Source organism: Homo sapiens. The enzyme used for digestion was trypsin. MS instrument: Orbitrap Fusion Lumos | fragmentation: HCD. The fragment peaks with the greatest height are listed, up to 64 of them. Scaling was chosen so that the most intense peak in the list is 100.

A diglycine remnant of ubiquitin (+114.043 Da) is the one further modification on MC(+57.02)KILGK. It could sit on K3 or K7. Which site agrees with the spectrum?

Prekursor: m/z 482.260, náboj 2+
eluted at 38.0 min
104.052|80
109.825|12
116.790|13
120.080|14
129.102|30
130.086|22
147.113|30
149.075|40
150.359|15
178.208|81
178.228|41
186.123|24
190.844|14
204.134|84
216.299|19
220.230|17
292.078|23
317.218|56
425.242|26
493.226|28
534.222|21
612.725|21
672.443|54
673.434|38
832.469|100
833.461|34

On the basis of y1 at 147.113, y2 at 204.134 and y3 at 317.218, the site that fits is K3, not K7. K3 bears the modification, and the peptide is MC(+57.02)K(+114.04)ILGK.

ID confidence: secure
Peak identities: {"y1": 147.11, "y2": 204.13, "y3": 317.22, "y5": 672.44, "y6": 832.47, "b2": 292.08, "b3": 534.22, "y1-H2O": 129.10, "y1-NH3": 130.09, "y2-H2O": 186.12, "M immonium": 104.05}